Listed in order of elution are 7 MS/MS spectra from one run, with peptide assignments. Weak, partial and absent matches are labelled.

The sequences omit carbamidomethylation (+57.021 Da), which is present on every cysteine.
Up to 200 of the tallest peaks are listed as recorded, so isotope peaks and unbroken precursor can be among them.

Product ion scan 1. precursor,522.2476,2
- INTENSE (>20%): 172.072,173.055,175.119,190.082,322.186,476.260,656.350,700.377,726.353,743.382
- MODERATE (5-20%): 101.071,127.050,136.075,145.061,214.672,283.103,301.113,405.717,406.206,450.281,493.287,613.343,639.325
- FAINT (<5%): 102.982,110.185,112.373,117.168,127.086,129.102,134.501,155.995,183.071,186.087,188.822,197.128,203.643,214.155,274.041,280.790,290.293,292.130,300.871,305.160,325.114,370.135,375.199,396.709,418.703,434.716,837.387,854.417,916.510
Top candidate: DGQSYK(carb)FR
Probability: 0.90
Other possibilities: none close
Explained intensity: 62%
Neutral mass: 1042.481 Da
Fragment matches:
mz,ion
101.071,immonium Q
136.075,immonium Y
145.061,a2
173.055,b2
175.119,y1
186.087,internal-GQ
283.103,b3-H2O
301.113,b3
305.160,y2-NH3
322.186,y2
370.135,b4-H2O
476.260,y3-NH3
493.287,y3
639.325,y4-NH3
656.350,y4
726.353,y5-NH3
743.382,y5
854.417,y6-NH3

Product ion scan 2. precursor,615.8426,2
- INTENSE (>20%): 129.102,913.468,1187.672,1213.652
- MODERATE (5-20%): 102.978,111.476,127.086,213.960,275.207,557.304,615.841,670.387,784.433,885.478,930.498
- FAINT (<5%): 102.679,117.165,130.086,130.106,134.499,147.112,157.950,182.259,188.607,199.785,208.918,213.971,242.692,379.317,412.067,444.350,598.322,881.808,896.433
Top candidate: RASEILNEK(ac)K isolated at M+1
Probability: 0.99
Other possibilities: none close
Explained intensity: 22%
Neutral mass: 1229.671 Da (M+1 peak)
Fragment matches:
mz,ion
129.102,y1-H2O
130.086,y1-NH3
130.106,y1-H2O M+1
147.112,y1
557.304,b5
670.387,b6
784.433,b7
885.478,a8
913.468,b8

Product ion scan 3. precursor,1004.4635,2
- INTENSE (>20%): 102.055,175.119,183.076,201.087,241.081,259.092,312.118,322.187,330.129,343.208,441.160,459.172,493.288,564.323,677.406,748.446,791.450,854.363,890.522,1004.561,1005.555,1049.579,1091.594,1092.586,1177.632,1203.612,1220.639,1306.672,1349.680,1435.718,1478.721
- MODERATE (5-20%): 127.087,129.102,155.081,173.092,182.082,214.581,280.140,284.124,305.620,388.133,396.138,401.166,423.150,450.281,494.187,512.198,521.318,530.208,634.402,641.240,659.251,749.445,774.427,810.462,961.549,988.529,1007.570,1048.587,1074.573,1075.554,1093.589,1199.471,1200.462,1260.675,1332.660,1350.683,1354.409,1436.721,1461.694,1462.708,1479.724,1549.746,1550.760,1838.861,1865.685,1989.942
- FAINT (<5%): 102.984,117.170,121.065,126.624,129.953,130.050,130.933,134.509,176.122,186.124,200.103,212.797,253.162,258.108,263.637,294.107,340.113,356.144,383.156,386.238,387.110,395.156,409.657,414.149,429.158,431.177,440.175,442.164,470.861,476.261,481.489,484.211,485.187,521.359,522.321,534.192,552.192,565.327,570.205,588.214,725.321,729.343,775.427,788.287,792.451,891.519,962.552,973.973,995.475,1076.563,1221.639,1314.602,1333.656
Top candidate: Q(deam)AEEAEEQANTNLSK(ac)FR
Probability: 0.90
Other possibilities: none close
Explained intensity: 45%
Neutral mass: 2006.912 Da
Fragment matches:
mz,ion
102.055,a1
173.092,a2
175.119,y1
176.122,y1 M+1
183.076,b2-H2O
200.103,internal-QA
201.087,b2
241.081,internal-EE-H2O
258.108,internal-EQ
259.092,internal-EE
312.118,b3-H2O
322.187,y2
330.129,b3
401.166,internal-AEEA
431.177,a4
441.160,b4-H2O
442.164,b4-H2O M+1
459.172,b4
512.198,b5-H2O
530.208,b5
641.240,b6-H2O
659.251,b6
788.287,b7
1074.573,y9-H2O
1075.554,y9-NH3
1076.563,y9-NH3 M+1
1203.612,y10-NH3
1220.639,y10
1221.639,y10 M+1
1332.660,y11-NH3
1333.656,y11-NH3 M+1
1349.680,y11
1350.683,y11 M+1
1461.694,y12-NH3
1462.708,y12-NH3 M+1
1478.721,y12
1479.724,y12 M+1
1549.746,y13

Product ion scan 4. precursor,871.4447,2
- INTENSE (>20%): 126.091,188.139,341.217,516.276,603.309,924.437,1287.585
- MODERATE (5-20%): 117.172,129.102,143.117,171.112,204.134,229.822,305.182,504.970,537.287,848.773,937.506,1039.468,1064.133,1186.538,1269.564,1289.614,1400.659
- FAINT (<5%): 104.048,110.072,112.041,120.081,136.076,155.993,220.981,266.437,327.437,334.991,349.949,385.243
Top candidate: GLK(ac)LTFDSSFSPNTGK isolated at M+1
Probability: 0.99
Other possibilities: none close
Explained intensity: 80%
Neutral mass: 1740.875 Da (M+1 peak)
Fragment matches:
mz,ion
120.081,immonium F
126.091,immonium K(ac)-NH3
129.102,y1-H2O
143.117,a2
171.112,b2
204.134,y2
305.182,y3
341.217,b3
385.243,internal-K(ac)LT
516.276,y5
603.309,y6
924.437,y9
1039.468,y10
1186.538,y11
1269.564,y12-H2O
1287.585,y12
1400.659,y13

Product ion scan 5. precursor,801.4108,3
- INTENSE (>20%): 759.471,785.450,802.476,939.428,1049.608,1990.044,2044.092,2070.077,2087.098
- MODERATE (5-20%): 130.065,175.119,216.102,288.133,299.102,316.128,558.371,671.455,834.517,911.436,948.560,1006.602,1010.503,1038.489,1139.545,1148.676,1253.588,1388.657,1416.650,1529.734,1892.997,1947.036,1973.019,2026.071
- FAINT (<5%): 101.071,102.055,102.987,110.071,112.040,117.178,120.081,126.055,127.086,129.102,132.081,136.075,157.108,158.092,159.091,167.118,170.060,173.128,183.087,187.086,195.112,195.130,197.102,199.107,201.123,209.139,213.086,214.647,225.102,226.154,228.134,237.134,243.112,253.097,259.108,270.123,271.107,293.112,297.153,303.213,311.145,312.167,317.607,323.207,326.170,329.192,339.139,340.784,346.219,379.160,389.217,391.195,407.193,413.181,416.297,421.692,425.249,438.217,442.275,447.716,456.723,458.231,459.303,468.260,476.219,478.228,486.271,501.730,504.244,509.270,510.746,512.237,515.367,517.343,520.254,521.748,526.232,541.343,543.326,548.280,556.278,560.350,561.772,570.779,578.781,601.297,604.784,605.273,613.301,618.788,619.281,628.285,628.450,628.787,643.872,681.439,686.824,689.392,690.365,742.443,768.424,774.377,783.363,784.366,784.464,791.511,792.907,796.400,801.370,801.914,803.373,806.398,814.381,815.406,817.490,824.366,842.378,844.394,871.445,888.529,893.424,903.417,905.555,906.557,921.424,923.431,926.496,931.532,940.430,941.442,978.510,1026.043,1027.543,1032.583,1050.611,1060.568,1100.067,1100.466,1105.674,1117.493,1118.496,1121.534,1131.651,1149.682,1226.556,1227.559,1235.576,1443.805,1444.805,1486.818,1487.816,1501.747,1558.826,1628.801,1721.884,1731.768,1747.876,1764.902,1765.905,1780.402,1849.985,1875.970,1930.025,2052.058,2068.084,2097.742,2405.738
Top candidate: no peptide assigned
Neutral mass: 2401.211 Da

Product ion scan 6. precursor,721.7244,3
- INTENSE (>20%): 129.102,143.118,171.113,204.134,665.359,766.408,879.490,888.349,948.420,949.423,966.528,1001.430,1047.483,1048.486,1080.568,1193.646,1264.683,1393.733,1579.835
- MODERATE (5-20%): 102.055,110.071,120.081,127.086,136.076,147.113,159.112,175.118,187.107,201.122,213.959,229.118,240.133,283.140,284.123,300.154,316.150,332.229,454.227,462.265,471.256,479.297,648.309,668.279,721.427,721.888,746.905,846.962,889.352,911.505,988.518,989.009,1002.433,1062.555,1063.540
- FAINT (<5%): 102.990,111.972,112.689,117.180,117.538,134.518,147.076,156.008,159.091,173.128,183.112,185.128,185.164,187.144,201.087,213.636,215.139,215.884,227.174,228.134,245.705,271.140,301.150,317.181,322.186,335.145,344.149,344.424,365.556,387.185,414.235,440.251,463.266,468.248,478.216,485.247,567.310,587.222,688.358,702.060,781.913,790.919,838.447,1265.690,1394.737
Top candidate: AVEK(ac)LSVEALNSLTGEFKGK isolated at M+1
Probability: 0.99
Other possibilities: none close
Explained intensity: 60%
Neutral mass: 2162.151 Da (M+1 peak)
Fragment matches:
mz,ion
102.055,immonium E
120.081,immonium F
129.102,y1-H2O
143.118,a2
147.113,y1
171.113,b2
173.128,internal-LS-CO
183.112,internal-LS-H2O
185.128,internal-AL
187.107,y2-NH3
187.144,internal-LT-CO
201.087,internal-EA
201.122,internal-LS
204.134,y2
215.139,internal-LT
228.134,internal-LN
229.118,internal-VE
300.154,b3
316.150,internal-SVE
332.229,y3
387.185,internal-SVEA
440.251,y8++
462.265,y4-NH3
463.266,y4-NH3 M+1
479.297,y4
665.359,y6
688.358,y13-H2O++
746.905,y14++
766.408,y7
781.913,y15-NH3++
838.447,y16-NH3++
846.962,y16++
879.490,y8
966.528,y9
1062.555,y10-H2O
1063.540,y10-NH3
1080.568,y10
1193.646,y11
1264.683,y12
1265.690,y12 M+1
1393.733,y13
1394.737,y13 M+1
1579.835,y15

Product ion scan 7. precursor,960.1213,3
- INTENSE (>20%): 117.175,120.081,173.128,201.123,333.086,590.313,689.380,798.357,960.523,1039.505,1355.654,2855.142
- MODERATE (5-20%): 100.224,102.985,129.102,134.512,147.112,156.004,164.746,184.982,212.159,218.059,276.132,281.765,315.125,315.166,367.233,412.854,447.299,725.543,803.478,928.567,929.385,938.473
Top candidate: SINYCETPK(ac)FQLDTVLQNFSSDTK isolated at M+1
Probability: 0.55
Other possibilities: none close
Neutral mass: 2877.342 Da (M+1 peak)
Fragment matches:
mz,ion
120.081,immonium F
129.102,y1-H2O
147.112,y1
173.128,a2
201.123,b2
315.166,b3
798.357,y7
1039.505,y9

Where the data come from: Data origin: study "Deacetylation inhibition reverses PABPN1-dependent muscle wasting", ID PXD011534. Sample source (organism): Mus musculus. The study asks how reduced PABPN1 levels cause muscle wasting by comparing proteome and acetylome of mouse muscles expressing shRNA against PABPN1 with control muscles. Acetylated peptides were enriched with anti-acetyl-lysine beads and analysed alongside total proteomes. Digest: trypsin. Instrument = Q Exactive.